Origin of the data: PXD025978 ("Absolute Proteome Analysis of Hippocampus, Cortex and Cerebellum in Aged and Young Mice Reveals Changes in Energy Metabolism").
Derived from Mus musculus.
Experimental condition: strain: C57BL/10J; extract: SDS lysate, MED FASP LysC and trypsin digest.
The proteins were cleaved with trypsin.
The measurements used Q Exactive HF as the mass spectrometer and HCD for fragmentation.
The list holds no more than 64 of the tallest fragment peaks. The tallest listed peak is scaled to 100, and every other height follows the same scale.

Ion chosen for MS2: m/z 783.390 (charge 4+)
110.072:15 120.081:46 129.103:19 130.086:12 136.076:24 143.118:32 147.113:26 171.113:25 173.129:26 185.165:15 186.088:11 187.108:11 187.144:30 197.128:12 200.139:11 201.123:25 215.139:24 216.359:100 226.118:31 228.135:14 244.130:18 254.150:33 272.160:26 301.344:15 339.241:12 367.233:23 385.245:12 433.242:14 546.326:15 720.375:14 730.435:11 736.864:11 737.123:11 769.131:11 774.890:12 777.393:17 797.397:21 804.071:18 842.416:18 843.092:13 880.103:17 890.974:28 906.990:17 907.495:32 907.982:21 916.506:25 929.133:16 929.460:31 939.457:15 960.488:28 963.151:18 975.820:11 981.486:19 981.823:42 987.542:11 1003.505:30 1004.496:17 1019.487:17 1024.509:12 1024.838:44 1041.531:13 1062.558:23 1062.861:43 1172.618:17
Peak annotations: [(147.113, "y1"), (433.242, "y4"), (546.326, "y5"), (730.435, "y7"), (916.506, "y9"), (987.542, "y10"), (1172.618, "y12"), (201.123, "b2"), (129.103, "y1-H2O"), (130.086, "y1-NH3"), (200.139, "y2-H2O"), (842.416, "y17-H2O^2+"), (173.129, "a2")]
Best match: VTVDQAEETTVGQAEEATVGQAGEAILSQAK (prob. 0.90)
Modifications: none | Calculated mass: 3129.5313 Da | Intensity explained: 17% | Protein match: A-kinase anchor protein 5 (Akap5, D3YVF0) | Protein's organism: Mus musculus | Precursor neutral mass: 3129.531 Da | Order taken from the database: V1-T2, V3-V19, G20-Q21, G23-E24, A25-I26, S28-A30